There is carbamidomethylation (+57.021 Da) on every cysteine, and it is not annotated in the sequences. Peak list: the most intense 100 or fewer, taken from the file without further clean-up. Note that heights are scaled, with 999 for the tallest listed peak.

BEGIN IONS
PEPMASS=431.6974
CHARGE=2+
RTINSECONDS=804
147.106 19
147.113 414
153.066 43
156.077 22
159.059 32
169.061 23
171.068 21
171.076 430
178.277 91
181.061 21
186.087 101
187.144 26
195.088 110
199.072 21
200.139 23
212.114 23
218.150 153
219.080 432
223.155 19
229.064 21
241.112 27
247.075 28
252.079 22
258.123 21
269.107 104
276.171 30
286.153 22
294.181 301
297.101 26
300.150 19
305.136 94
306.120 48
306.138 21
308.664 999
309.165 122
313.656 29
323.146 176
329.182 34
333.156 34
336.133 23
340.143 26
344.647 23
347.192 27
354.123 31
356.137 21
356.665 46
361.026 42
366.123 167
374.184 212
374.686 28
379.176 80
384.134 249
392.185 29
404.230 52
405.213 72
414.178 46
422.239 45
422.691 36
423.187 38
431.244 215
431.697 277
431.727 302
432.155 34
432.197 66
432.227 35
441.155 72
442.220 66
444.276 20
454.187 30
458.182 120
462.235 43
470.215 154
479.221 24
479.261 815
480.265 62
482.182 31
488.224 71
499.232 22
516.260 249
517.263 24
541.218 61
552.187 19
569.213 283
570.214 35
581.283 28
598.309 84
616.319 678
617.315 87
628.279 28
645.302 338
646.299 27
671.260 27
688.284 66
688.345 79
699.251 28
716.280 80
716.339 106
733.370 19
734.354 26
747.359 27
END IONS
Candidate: DMHGQFK [secure, 99%]
Monoisotopic mass: 861.3803 Da | Error: -0.1 ppm | Bond coverage: 6 of 6 | Neutral mass: 861.380 Da | Order not fixed by the main ion series: none
Labelled peaks: 147.113: y1, 186.087: int GQ, 195.088: int HG, 219.080: a2, 229.064: b2-H2O, 241.112: int MH-CO, 247.075: b2, 269.107: int MH, 276.171: y2-H2O, 294.181: y2, 300.150: y5-NH3^2, 308.664: y5^2, 309.165: y5^2 isotope, 323.146: int HGQ, 333.156: int GQF, 356.137: a3, 366.123: b3-H2O, 374.184: y6^2, 374.686: y6^2 isotope, 384.134: b3, 404.230: y3-H2O, 405.213: y3-NH3, 422.239: y3, 422.691: p-H2O^2, 423.187: p-NH3^2, 431.697: p^2, 432.197: p^2 isotope, 441.155: b4, 454.187: int MHGQ, 462.235: y4-NH3, 470.215: int HGQF, 479.261: y4, 480.265: y4 isotope, 541.218: a5, 552.187: b5-NH3, 569.213: b5, 570.214: b5 isotope, 616.319: y5, 688.284: a6, 699.251: b6-NH3, 716.280: b6, 747.359: y6

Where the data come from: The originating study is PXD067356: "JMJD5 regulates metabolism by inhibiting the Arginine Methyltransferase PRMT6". The study covers Homo sapiens and Mus musculus. Conditions of this sample: genotype: JMJD5 catalytically dead mutant. The digestion used trypsin. The measurements used Orbitrap Fusion Lumos as the mass spectrometer and HCD for fragmentation.